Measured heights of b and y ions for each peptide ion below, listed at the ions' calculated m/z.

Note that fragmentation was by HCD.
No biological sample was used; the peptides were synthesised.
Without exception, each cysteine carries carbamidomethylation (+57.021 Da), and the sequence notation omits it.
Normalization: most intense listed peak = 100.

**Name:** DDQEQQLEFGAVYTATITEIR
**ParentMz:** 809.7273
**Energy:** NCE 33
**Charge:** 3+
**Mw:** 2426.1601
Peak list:
  175.119 | 23 [y1]
  231.061 | 9 [b2]
  288.203 | 31 [y2]
  359.120 | 18 [b3]
  417.246 | 9 [y3]
  488.162 | 13 [b4]
  518.293 | 33 [y4]
  616.221 | 8 [b5]
  631.377 | 28 [y5]
  732.425 | 65 [y6]
  744.279 | 14 [b6]
  803.462 | 66 [y7]
  857.364 | 15 [b7]
  904.510 | 75 [y8]
  986.406 | 16 [b8]
  1067.573 | 100 [y9]
  1133.475 | 6 [b9]
  1166.642 | 20 [y10]
  1190.496 | 11 [b10]
  1237.679 | 8 [y11]
  1261.533 | 13 [b11]
  1294.700 | 11 [y12]

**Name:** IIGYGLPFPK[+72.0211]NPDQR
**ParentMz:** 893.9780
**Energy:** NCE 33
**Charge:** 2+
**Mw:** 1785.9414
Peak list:
  175.119 | 7 [y1]
  227.175 | 7 [b2]
  284.197 | 9 [b3]
  303.178 | 27 [y2]
  463.738 | 11 [y7 2+]
  504.282 | 10 [b5]
  515.257 | 8 [y4]
  537.272 | 2 [y8 2+]
  585.799 | 4 [y9 2+]
  629.300 | 5 [y5]
  829.416 | 2 [y6]
  926.469 | 33 [y7]
  1073.537 | 5 [y8]
  1170.590 | 100 [y9]
  1283.674 | 3 [y10]
  1340.696 | 11 [y11]
  1503.759 | 2 [y12]
  1560.781 | 8 [y13]

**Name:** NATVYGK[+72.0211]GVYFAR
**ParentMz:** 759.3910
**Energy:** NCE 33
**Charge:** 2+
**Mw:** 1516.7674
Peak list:
  175.119 | 13 [y1]
  186.087 | 21 [b2]
  246.156 | 5 [y2]
  287.135 | 12 [b3]
  386.203 | 3 [b4]
  393.224 | 5 [y3]
  456.751 | 2 [y7 2+]
  556.288 | 12 [y4]
  566.793 | 3 [y9 2+]
  655.356 | 4 [y5]
  712.378 | 34 [y6]
  912.494 | 11 [y7]
  969.515 | 67 [y8]
  1132.579 | 100 [y9]
  1231.647 | 36 [y10]
  1332.695 | 18 [y11]

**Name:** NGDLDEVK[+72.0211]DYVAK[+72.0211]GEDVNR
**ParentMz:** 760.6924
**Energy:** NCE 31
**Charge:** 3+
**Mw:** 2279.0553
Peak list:
  172.072 | 11 [b2]
  175.119 | 23 [y1]
  287.099 | 13 [b3]
  289.162 | 8 [y2]
  388.230 | 12 [y3]
  400.183 | 7 [b4]
  445.222 | 8 [y7 2+]
  472.222 | 5 [b8 2+]
  480.741 | 6 [y8 2+]
  503.257 | 15 [y4]
  515.210 | 5 [b5]
  529.735 | 1 [b9 2+]
  530.275 | 4 [y9 2+]
  632.300 | 15 [y5]
  644.252 | 6 [b6]
  689.321 | 100 [y6]
  696.320 | 1 [b12 2+]
  743.321 | 23 [b7]
  889.437 | 36 [y7]
  943.437 | 4 [b8]
  960.474 | 52 [y8]
  997.489 | 1 [y16 2+]
  1058.464 | 15 [b9]
  1059.543 | 13 [y9]
  1221.527 | 6 [b10]
  1222.606 | 5 [y10]
  1320.595 | 2 [b11]
  1337.633 | 2 [y11]
  1537.749 | 1 [y12]

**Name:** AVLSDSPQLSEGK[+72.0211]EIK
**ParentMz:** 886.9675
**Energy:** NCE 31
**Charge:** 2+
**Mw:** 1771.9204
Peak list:
  147.113 | 44 [y1]
  171.113 | 100 [b2]
  260.197 | 10 [y2]
  284.197 | 25 [b3]
  371.229 | 14 [b4]
  389.239 | 8 [y3]
  486.256 | 11 [b5]
  573.288 | 24 [b6]
  589.356 | 21 [y4]
  646.377 | 62 [y5]
  670.341 | 8 [b7]
  692.851 | 9 [b13 2+]
  745.373 | 3 [y13 2+]
  775.420 | 13 [y6]
  862.452 | 46 [y7]
  975.536 | 37 [y8]
  1103.594 | 11 [y9]
  1200.647 | 99 [y10]
  1287.679 | 54 [y11]
  1402.706 | 3 [y12]
  1489.738 | 19 [y13]
  1602.822 | 4 [y14]

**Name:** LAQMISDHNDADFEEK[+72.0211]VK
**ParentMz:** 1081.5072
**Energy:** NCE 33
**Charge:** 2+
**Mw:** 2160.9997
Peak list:
  147.113 | 20 [y1]
  185.128 | 19 [b2]
  246.181 | 27 [y2]
  313.187 | 100 [b3]
  444.228 | 34 [b4]
  446.297 | 30 [y3]
  557.312 | 7 [b5]
  575.340 | 27 [y4]
  656.285 | 8 [b12 2+]
  702.326 | 7 [y11 2+]
  704.383 | 11 [y5]
  803.355 | 8 [y13 2+]
  851.451 | 36 [y6]
  859.897 | 10 [y14 2+]
  896.429 | 9 [b8]
  925.417 | 18 [y15 2+]
  966.478 | 12 [y7]
  989.447 | 9 [y16 2+]
  1010.472 | 12 [b9]
  1024.965 | 15 [y17 2+]
  1037.515 | 29 [y8]
  1125.499 | 12 [b10]
  1152.542 | 13 [y9]
  1196.536 | 8 [b11]
  1266.585 | 29 [y10]
  1311.563 | 21 [b12]
  1403.644 | 24 [y11]
  1458.632 | 11 [b13]
  1518.671 | 11 [y12]
  1587.674 | 19 [b14]
  1605.703 | 47 [y13]
  1716.717 | 26 [b15]
  1718.787 | 17 [y14]
  1849.827 | 9 [y15]
  1916.833 | 5 [b16]

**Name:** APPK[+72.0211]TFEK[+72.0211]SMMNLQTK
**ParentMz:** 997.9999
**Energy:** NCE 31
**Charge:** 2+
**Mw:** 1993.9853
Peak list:
  147.113 | 46 [y1]
  169.097 | 100 [b2]
  248.160 | 17 [y2]
  266.150 | 17 [b3]
  376.219 | 34 [y3]
  466.266 | 39 [b4]
  489.303 | 7 [y4]
  565.790 | 9 [b9 2+]
  567.314 | 17 [b5]
  603.346 | 27 [y5]
  641.312 | 2 [y10 2+]
  714.382 | 6 [b6]
  734.387 | 22 [y6]
  843.425 | 1 [b7]
  865.427 | 5 [y7]
  865.429 | 5 [y13 2+]
  874.423 | 2 [b14 2+]
  913.955 | 35 [y14 2+]
  952.459 | 14 [y8]
  962.481 | 47 [y15 2+]
  1043.541 | 7 [b8]
  1152.575 | 31 [y9]
  1281.618 | 23 [y10]
  1428.686 | 30 [y11]
  1529.734 | 22 [y12]
  1619.781 | 10 [b13]
  1826.903 | 37 [y14]